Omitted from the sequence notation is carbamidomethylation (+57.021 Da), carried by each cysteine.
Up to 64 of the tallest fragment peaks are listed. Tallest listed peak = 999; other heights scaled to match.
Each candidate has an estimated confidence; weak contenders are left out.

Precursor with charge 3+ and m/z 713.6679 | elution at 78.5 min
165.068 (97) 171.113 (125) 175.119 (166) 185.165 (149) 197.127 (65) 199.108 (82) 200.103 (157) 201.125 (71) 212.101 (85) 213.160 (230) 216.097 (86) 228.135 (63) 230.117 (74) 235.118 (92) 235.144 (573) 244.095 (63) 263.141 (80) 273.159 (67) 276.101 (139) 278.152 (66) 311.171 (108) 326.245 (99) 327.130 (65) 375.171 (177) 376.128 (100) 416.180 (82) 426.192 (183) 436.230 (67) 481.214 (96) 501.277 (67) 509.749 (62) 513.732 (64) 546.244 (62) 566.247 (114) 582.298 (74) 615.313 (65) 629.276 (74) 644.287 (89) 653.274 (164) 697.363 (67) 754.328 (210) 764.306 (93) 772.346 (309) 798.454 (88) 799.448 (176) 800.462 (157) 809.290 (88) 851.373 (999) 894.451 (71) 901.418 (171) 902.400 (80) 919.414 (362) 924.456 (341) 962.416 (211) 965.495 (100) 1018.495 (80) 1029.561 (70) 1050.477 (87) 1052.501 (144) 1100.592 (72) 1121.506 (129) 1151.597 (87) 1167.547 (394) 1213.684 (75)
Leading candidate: TNAQ(deam)LDQFVAAQPTSCQMK (70%); TN(deam)AQLDQFVAAQPTSCQMK (30%)
Assigned peaks (best match):
m/z 278.152: y2
m/z 566.247: y4
m/z 653.274: y5
m/z 754.328: y6
m/z 851.373: y7
m/z 426.192: y7^2
m/z 1050.477: y9
m/z 1121.506: y10
m/z 216.097: b2
m/z 416.180: b4
m/z 644.287: b6
m/z 772.346: b7
m/z 919.414: b8
m/z 1018.495: b9
m/z 962.416: y8-NH3
m/z 481.214: y8-H2O^2
m/z 901.418: b8-H2O
m/z 902.400: b8-NH3
m/z 376.128: int(SCQ)

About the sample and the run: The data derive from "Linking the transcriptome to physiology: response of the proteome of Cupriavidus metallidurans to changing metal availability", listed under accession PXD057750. The biological source of the sample is Cupriavidus metallidurans CH34. Sample details: medium: Tris-buffered mineral salt medium with sodium gluconate. Enzymatic digestion was performed using trypsin. For these measurements the instrument was Orbitrap Exploris 480 and fragmentation was done by HCD.